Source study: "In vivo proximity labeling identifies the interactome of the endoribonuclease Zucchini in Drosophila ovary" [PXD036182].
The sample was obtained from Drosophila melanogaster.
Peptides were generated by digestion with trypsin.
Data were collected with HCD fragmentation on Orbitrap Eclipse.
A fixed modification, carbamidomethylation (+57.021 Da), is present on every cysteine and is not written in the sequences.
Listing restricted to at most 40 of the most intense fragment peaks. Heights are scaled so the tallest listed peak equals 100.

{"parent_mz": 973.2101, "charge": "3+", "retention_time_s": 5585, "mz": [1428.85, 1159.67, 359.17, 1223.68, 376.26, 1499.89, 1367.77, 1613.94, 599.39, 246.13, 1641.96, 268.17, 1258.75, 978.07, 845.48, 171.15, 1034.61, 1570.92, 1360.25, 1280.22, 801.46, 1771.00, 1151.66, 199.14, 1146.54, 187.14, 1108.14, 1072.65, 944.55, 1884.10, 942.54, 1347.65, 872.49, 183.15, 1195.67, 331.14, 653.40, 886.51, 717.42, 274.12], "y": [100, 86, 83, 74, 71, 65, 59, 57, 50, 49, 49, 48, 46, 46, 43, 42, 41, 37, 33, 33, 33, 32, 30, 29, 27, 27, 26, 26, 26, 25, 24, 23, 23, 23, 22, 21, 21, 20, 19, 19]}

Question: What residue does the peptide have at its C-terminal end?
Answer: Arginine, R.

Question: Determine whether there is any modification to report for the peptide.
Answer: No, nothing to report.

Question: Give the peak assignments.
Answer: 717.42 is y7, 845.48 is y8, 944.55 is y9, 1072.65 is y10, 1159.67 is y11, 1258.75 is y12, 1428.85 is y14, 1499.89 is y15, 1570.92 is y16, 1641.96 is y17, 1771.00 is y18, 1884.10 is y19, 942.54 is y19^2, 978.07 is y20^2, 1034.61 is y21^2, 1108.14 is y22^2, 1151.66 is y23^2, 1223.68 is y25^2, 1280.22 is y26^2, 1360.25 is y27^2, 199.14 is b2, 359.17 is b3, 171.15 is a2, 246.13 is internal-CL-CO, 274.12 is internal-CL, 331.14 is internal-CLG

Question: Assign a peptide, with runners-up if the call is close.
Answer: VVCLGSSFIALEAAAGLVSKVQSVTVVGR (confidence 0.99)

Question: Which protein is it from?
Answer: EG:22E5.5 protein (EG:22E5.5, Q7K7B5), residues 393 to 421 (not unique: other genes encoding it, 1).

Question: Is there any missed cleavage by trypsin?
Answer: 1 altogether: after K20.

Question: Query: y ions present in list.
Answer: y7, y8, y9, y10, y11, y12, y14, y15, y16, y17, y18, y19, y20, y21, y22, y23, y25, y26 and y27.

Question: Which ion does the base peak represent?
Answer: What appears at m/z 1428.85 is y14, namely the last 14 residues (GLVSKVQSVTVVGR), charge 1+.